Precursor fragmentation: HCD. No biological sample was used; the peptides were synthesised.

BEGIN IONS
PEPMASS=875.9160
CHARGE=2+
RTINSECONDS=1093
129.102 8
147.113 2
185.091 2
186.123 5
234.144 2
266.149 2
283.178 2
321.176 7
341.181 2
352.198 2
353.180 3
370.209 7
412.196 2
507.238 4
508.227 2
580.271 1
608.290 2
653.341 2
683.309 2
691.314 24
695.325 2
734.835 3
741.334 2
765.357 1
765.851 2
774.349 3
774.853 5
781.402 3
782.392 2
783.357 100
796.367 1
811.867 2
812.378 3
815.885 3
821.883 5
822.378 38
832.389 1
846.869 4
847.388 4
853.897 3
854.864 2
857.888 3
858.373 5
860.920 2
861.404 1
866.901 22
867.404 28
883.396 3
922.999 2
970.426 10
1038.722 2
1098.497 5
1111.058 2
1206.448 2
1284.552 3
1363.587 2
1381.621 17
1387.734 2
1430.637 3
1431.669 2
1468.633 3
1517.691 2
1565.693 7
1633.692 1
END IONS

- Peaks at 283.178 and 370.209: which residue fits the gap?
  The distance between the peaks is 87.031, which fits the residue mass of serine (S), 87.032.

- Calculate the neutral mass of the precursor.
  It comes to 1749.817 Da, via (m/z − 1.00728) × 2.

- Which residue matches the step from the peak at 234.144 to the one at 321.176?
  The two peaks differ by 87.032; this matches serine (S), residue mass 87.032.

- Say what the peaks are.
  147.113 [y_1+] | 234.144 [y_2+] | 321.176 [y_3+] | 507.238 [y_5+] | 608.290 [y_6+] | 695.325 [y_7+] | 796.367 [y_8+] | 883.396 [y_9+] | 970.426 [y_10+] | 1098.497 [y_11+] | 1284.552 [y_12+] | 1381.621 [y_13+] | 691.314 [y_13++] | 1468.633 [y_14+] | 734.835 [y_14++] | 1565.693 [y_15+] | 783.357 [y_15++] | 186.123 [b_2+] | 283.178 [b_3+] | 370.209 [b_4+] | 653.341 [b_6+] | 781.402 [b_7+] | 1430.637 [b_14+] | 1517.691 [b_15+] | 129.102 [y_1-H2O+] | 1363.587 [y_13-H2O+] | 774.349 [y_15-H2O++] | 774.853 [y_15-NH3++] | 266.149 [b_3-NH3+] | 352.198 [b_4-H2O+] | 353.180 [b_4-NH3+] | 866.901 [precursor-H2O++] | 867.404 [precursor-NH3++] | 185.091 [int(PS)] | 412.196 [int(PWQ)]

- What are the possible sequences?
  GKPSPWQSSTSTGESSK (99%)

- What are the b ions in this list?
  b2, b3, b4, b6, b7, b14 and b15.

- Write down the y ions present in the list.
  y1, y2, y3, y5, y6, y7, y8, y9, y10, y11, y12, y13, y14 and y15.

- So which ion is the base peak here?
  The ion y_15++ accounts for m/z 783.357: the last 15 residues (PSPWQSSTSTGESSK), charge 2+.